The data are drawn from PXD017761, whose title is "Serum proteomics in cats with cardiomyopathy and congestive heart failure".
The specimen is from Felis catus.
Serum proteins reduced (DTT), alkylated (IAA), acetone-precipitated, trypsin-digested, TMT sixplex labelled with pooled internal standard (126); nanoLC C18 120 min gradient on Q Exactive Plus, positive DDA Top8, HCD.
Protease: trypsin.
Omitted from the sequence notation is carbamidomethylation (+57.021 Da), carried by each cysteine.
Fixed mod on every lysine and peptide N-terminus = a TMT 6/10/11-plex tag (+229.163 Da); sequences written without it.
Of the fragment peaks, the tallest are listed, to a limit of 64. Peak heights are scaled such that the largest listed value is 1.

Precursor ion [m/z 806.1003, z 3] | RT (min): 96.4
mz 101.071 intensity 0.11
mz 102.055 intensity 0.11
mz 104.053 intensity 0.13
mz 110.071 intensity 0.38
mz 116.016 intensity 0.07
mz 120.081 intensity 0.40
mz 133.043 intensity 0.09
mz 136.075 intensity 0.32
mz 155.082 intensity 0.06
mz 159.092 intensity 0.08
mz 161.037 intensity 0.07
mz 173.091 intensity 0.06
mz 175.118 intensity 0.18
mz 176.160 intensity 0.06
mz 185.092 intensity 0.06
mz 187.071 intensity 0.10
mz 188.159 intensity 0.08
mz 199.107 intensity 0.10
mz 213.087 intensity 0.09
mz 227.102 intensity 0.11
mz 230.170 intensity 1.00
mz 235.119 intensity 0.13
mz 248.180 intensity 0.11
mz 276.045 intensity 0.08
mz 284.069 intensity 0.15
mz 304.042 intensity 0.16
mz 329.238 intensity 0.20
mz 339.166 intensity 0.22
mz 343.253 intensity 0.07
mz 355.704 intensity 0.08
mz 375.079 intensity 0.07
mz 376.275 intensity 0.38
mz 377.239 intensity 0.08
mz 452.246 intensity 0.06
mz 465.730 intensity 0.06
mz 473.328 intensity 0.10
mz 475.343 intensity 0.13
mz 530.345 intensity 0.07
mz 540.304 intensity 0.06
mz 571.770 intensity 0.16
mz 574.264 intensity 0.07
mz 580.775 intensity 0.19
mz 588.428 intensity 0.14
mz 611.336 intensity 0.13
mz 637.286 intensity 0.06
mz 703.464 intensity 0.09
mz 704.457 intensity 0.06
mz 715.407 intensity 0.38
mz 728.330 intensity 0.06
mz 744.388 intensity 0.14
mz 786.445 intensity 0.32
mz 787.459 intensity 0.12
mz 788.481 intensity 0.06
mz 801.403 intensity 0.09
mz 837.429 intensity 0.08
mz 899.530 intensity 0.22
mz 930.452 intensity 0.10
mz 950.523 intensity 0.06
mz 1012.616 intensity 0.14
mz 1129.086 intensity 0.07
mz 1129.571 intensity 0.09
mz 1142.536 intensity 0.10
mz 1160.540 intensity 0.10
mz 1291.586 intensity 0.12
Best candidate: VPTGCGEQ[Deamidated]TMILLAPTLAASR [0.95]
Precursor error: +3.6 ppm
Share of listed intensity explained: 38%
Measured neutral mass: 2415.279 Da
Order not fixed by the main ion series: P2-C5, Q8-T9, P15-S20
What each peak is:
y1 175.118
y7 715.407
y8 786.445
y9 899.530
y10 1012.616
b1 329.238
b5 744.388
b6 801.403
b7 930.452
b9 1160.540
b10 1291.586
b9-H2O 1142.536
Imm-E 102.055
Imm-M 104.053
Imm-C(cam) 133.043
cleaved tag 230.170